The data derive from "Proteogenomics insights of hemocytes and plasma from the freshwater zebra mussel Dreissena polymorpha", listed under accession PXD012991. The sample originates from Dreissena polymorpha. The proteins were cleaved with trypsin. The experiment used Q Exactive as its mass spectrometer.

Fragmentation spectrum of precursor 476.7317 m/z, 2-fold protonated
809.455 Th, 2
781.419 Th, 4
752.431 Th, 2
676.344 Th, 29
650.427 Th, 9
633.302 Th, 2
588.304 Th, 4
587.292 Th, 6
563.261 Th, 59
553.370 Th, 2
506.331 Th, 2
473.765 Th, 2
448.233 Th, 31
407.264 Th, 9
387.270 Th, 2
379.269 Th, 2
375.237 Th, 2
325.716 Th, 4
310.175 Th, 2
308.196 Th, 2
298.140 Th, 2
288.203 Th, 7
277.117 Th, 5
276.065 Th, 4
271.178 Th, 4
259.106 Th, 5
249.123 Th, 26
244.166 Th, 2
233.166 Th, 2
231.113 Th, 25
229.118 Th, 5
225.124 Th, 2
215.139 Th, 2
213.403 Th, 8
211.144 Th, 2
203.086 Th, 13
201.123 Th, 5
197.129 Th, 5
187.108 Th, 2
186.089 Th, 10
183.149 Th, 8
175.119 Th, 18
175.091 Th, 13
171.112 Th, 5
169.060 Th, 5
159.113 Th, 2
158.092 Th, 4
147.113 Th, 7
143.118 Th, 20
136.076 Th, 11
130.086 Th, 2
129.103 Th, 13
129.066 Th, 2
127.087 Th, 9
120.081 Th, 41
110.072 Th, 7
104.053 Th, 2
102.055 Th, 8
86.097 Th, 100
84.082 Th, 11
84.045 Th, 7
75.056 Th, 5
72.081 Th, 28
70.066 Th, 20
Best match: EFIDC[Carbamidomethyl]LR
Estimated probability: 99%
Modified residues: carbamidomethylation on C5; Calculated monoisotopic mass: 951.4484 Da; Matched intensity: 54%; Cleavages seen: 5 of 6; Observed mass: 951.449 Da; Stretches of unproven order: E1-F2
Marked peaks:
809.455 Th, 2 [unknown]
781.419 Th, 4 [unknown]
752.431 Th, 2 [unknown]
676.344 Th, 29 [y5]
650.427 Th, 9 [unknown]
633.302 Th, 2 [unknown]
588.304 Th, 4 [unknown]
587.292 Th, 6 [unknown]
563.261 Th, 59 [y4]
553.370 Th, 2 [unknown]
506.331 Th, 2 [unknown]
473.765 Th, 2 [unknown]
448.233 Th, 31 [y3]
407.264 Th, 9 [unknown]
387.270 Th, 2 [unknown]
379.269 Th, 2 [unknown]
375.237 Th, 2 [unknown]
325.716 Th, 4 [unknown]
310.175 Th, 2 [unknown]
308.196 Th, 2 [unknown]
298.140 Th, 2 [unknown]
288.203 Th, 7 [y2]
277.117 Th, 5 [b2]
276.065 Th, 4 [int. DC[Carbamidomethyl]]
271.178 Th, 4 [y2-NH3]
259.106 Th, 5 [b2-H2O]
249.123 Th, 26 [a2]
244.166 Th, 2 [unknown]
233.166 Th, 2 [unknown]
231.113 Th, 25 [unknown]
229.118 Th, 5 [int. ID]
225.124 Th, 2 [unknown]
215.139 Th, 2 [unknown]
213.403 Th, 8 [unknown]
211.144 Th, 2 [unknown]
203.086 Th, 13 [unknown]
201.123 Th, 5 [int. ID-CO]
197.129 Th, 5 [unknown]
187.108 Th, 2 [unknown]
186.089 Th, 10 [unknown]
183.149 Th, 8 [unknown]
175.119 Th, 18 [y1]
175.091 Th, 13 [unknown]
171.112 Th, 5 [unknown]
169.060 Th, 5 [unknown]
159.113 Th, 2 [unknown]
158.092 Th, 4 [y1-NH3]
147.113 Th, 7 [unknown]
143.118 Th, 20 [unknown]
136.076 Th, 11 [unknown]
130.086 Th, 2 [unknown]
129.103 Th, 13 [unknown]
129.066 Th, 2 [unknown]
127.087 Th, 9 [unknown]
120.081 Th, 41 [imm F]
110.072 Th, 7 [unknown]
104.053 Th, 2 [unknown]
102.055 Th, 8 [a1]
86.097 Th, 100 [imm L/I]
84.082 Th, 11 [unknown]
84.045 Th, 7 [imm E-H2O]
75.056 Th, 5 [unknown]
72.081 Th, 28 [unknown]
70.066 Th, 20 [unknown]